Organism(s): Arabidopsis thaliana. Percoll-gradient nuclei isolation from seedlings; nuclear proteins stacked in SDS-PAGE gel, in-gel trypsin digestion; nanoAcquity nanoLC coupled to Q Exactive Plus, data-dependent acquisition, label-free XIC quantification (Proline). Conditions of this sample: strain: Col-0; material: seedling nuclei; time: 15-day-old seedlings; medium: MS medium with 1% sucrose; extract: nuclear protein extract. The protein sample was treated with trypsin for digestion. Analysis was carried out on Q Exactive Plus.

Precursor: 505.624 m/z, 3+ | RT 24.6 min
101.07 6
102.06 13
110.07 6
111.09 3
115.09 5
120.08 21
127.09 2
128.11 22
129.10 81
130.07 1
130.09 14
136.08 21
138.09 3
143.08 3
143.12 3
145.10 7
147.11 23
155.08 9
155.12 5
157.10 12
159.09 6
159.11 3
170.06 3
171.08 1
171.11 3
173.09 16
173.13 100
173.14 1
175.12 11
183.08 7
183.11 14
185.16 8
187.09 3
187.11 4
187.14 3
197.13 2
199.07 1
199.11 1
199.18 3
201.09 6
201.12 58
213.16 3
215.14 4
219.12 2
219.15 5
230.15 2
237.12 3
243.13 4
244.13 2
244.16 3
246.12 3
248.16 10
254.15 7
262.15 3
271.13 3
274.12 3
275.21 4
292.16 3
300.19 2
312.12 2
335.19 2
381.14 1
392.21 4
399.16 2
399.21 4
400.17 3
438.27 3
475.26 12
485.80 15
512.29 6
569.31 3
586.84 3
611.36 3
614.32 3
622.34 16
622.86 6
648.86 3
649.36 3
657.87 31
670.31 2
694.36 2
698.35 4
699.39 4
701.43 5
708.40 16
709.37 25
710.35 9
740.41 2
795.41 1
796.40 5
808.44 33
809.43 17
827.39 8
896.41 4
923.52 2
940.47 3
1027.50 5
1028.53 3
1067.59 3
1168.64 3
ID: VTAASDLRPVLGSTK
Confidence: almost certain
Elemental formula: C65H115N19O22
Theoretical neutral mass: 1513.8464 Da
Matched intensity: 49%
Cleavages seen: 10 of 14
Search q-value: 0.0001
Annotated peaks: y1-H2O at 129.10 | y1-NH3 at 130.09 | y1 at 147.11 | y3-H2O²⁺ at 159.09 | a2 at 173.13 | b2-H2O at 183.11 | b2 at 201.12 | y2-H2O at 230.15 | a3 at 244.16 | y2 at 248.16 | b3-H2O at 254.15 | y3 at 335.19 | y4 at 392.21 | b8-NH3²⁺ at 399.21 | y9²⁺ at 485.80 | y11²⁺ at 586.84 | y12²⁺ at 622.34 | y13-H2O²⁺ at 648.86 | y13-NH3²⁺ at 649.36 | y13²⁺ at 657.87 | y14-H2O²⁺ at 699.39 | y7 at 701.43 | y14²⁺ at 708.40
Likely interfering peptide: GVEAESIEEMYKK (3+), giving b2 at 157.10 | y2 at 275.21 | y3 at 438.27 | y4 at 569.31 | y5 at 698.35 | y6 at 827.39 | y8 at 1027.50